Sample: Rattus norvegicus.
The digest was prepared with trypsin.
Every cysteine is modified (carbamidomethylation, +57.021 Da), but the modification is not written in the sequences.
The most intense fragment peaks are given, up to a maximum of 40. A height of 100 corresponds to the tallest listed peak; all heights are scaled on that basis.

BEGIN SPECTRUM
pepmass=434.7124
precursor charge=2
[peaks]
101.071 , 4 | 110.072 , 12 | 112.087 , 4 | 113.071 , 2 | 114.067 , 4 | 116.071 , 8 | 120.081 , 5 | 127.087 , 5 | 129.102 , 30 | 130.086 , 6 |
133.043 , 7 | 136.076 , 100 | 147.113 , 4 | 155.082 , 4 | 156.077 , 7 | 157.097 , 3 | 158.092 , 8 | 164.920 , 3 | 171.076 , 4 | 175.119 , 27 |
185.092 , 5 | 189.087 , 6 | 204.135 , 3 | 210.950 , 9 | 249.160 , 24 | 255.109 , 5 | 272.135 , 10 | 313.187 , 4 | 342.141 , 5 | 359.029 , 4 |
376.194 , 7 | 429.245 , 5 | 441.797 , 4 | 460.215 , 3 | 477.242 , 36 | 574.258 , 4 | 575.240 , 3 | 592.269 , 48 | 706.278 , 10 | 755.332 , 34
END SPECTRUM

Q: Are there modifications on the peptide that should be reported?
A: Modifications to report: none.

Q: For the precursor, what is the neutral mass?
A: In daltons, 867.410, from (m/z − 1.00728) × 2.

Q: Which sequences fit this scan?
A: IYDTSNR
Estimated confidence: firm, 99%

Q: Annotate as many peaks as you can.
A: 112.09: immonium R-NH3, 136.08: immonium Y, 158.09: y(1)-NH3, 171.08: TS-H2O internal, 175.12: y(1), 189.09: TS internal, 249.16: a(2), 272.14: y(2)-NH3, 376.19: y(3), 460.22: y(4)-NH3, 477.24: y(4), 574.26: y(5)-H2O, 575.24: y(5)-NH3, 592.27: y(5), 755.33: y(6)